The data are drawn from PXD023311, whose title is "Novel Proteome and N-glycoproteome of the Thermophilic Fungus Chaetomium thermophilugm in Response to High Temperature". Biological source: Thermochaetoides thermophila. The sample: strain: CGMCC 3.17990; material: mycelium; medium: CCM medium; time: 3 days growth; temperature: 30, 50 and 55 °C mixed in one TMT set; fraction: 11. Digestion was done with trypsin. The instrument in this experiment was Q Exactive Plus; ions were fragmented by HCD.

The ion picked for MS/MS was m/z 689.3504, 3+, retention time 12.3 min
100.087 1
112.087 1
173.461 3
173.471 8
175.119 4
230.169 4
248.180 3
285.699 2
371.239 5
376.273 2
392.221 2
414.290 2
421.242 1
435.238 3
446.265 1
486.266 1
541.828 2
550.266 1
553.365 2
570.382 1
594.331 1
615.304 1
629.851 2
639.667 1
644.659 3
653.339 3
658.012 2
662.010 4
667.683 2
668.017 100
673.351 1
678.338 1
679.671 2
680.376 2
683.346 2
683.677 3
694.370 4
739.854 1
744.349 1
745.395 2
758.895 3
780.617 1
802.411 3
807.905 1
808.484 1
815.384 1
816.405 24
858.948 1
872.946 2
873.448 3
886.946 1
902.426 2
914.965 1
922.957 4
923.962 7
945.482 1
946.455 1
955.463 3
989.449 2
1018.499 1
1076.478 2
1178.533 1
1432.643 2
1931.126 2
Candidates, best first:
1. [+229.1629]-AIRPSATSSSAEEDLM[+15.9949]R	secure, 99%
Formula: C81[13C]4H145N24[15N]O32S
Calculated monoisotopic mass: 2065.0313 Da
Backbone bonds with an ion: 9 of 16
From protein: Small ribosomal subunit protein uS11m (CTHT_0056440, G0SC97)
Protein positions: 94-110
Species: Chaetomium thermophilum
Residues whose order the peaks leave open: A1-I2, P4-S10
Peak labels:
- 112.087: Imm-R-NH3
- 175.119: y1
- 230.169: intact tag
- 285.699: b3 2+
- 371.239: y3-CH4SO
- 414.290: b2
- 435.238: y3
- 486.266: y4-CH4SO
- 550.266: y4
- 553.365: b3-NH3
- 594.331: b10 2+
- 615.304: y5-CH4SO
- 629.851: b11 2+
- 668.017: precursor-CH4SO 3+
- 683.346: precursor-H2O 3+
- 683.677: precursor-NH3 3+
- 694.370: b12 2+
- 744.349: y6-CH4SO
- 758.895: b13 2+
- 808.484: b6-NH3
- 815.384: y7-CH4SO
- 816.405: b14 2+
- 872.946: b15 2+
- 873.448: b15 2+ iso1
- 989.449: y9-CH4SO
- 1076.478: y10-CH4SO
- 1432.643: y14-CH4SO